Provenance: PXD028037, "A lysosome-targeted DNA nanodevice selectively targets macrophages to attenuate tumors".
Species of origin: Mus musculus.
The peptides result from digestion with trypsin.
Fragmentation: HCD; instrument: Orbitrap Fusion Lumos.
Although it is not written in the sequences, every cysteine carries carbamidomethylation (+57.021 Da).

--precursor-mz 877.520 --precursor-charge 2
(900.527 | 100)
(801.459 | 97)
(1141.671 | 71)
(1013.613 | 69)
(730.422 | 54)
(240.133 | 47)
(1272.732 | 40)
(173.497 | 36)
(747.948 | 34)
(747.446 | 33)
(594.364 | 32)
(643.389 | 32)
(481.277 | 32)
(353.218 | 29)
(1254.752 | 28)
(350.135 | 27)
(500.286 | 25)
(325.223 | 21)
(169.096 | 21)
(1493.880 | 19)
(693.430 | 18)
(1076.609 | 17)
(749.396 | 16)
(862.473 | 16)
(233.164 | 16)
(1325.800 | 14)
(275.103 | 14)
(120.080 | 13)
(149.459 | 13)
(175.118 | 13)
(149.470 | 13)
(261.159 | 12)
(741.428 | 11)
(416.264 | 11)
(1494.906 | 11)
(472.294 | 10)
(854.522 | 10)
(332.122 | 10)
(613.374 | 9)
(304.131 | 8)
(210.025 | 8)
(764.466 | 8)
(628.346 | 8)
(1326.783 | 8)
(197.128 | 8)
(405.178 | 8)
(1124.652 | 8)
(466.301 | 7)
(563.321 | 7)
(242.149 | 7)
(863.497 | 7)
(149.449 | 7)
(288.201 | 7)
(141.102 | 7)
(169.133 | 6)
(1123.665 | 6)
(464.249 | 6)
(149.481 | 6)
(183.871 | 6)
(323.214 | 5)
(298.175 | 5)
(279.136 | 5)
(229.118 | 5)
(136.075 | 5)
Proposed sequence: IFPAALQLVASGAVQLR
Chance of being right: 99%
Mods: none
Theoretical neutral mass: 1753.0250 Da
Bonds covered: 12 of 16
Protein match: Trifunctional purine biosynthetic protein adenosine-3 (Gart, Q64737)
Organism: Mus musculus
Precursor neutral mass: 1753.025 Da
Order not shown by the fragments: I1-F2, P3-A4, G12-V14
Assignments: y1 at 175.12, y2 at 288.20, y3 at 416.26, y6 at 643.39, y7 at 730.42, y8 at 801.46, y9 at 900.53, y10 at 1013.61, y11 at 1141.67, y12 at 1254.75, y13 at 1325.80, y15 at 1493.88, y15^2 at 747.45, b2 at 261.16, b5 at 500.29, b6 at 613.37, b7 at 741.43, b8 at 854.52, y11-18 at 1123.67, y11-17 at 1124.65, a2 at 233.16, a5 at 472.29, int(PA-28) at 141.10, int(PA) at 169.10, int(PAA) at 240.13, int(LQ) at 242.15, int(PAAL) at 353.22, int(PAALQ) at 481.28, int(PAALQL) at 594.36, imm F at 120.08, y15^2 M+1 at 747.95